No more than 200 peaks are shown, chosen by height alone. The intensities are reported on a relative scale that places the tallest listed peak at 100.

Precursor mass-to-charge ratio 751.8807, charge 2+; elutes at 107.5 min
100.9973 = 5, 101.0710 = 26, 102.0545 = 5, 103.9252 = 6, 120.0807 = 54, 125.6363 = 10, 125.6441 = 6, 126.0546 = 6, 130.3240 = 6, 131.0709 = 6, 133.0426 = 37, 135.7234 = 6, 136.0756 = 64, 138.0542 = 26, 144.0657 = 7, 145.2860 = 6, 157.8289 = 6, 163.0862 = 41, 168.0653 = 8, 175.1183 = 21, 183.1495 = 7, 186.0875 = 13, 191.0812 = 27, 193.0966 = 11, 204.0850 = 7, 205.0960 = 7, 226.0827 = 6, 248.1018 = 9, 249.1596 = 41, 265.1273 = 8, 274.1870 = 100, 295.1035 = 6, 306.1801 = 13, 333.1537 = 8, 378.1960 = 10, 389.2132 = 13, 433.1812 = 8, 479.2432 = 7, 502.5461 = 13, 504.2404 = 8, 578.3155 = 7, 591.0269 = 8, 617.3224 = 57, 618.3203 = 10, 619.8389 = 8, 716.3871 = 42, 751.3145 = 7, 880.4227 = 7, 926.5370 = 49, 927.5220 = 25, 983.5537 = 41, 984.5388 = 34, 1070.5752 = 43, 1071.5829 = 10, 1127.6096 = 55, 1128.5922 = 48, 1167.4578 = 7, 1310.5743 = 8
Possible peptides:
1. [+43.0058]-FGQGSGPIVLDDVR (85%)
Mods: carbamylation on the N-terminus | Molecular formula: C65H103N19O22 | Theoretical neutral mass: 1501.7525 Da | Intensity explained: 55% | Bonds covered: 12 of 13 | Organism: Homo sapiens | Precursor neutral mass: 1501.747 Da | Order not fixed by the main ion series: P7-I8
Fragment matches: y1 = 175.1183, y2 = 274.1870, y3 = 389.2132, y4 = 504.2404, y5 = 617.3224, y6 = 716.3871, y8 = 926.5370, y9 = 983.5537, y10 = 1070.5752, y11 = 1127.6096, b1 = 191.0812, b2 = 248.1018, b4 = 433.1812, a1 = 163.0862, internal GQ = 186.0875, Imm-Q = 101.0710, Imm-F = 120.0807, y5 13C = 618.3203, y10 13C = 1071.5829

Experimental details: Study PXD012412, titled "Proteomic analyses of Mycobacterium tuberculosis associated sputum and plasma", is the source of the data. Species listed for the study: Mycobacterium tuberculosis and Homo sapiens. Proteins digested by filter-aided sample preparation (FASP) with trypsin; shotgun LC-MS/MS on an Ultimate 3000 nano-LC coupled to a Q Exactive mass spectrometer, data-dependent acquisition. Experimental condition: extract: FASP tryptic digest. Digestion of the proteins employed trypsin. MS/MS on Q Exactive, fragmentation by HCD.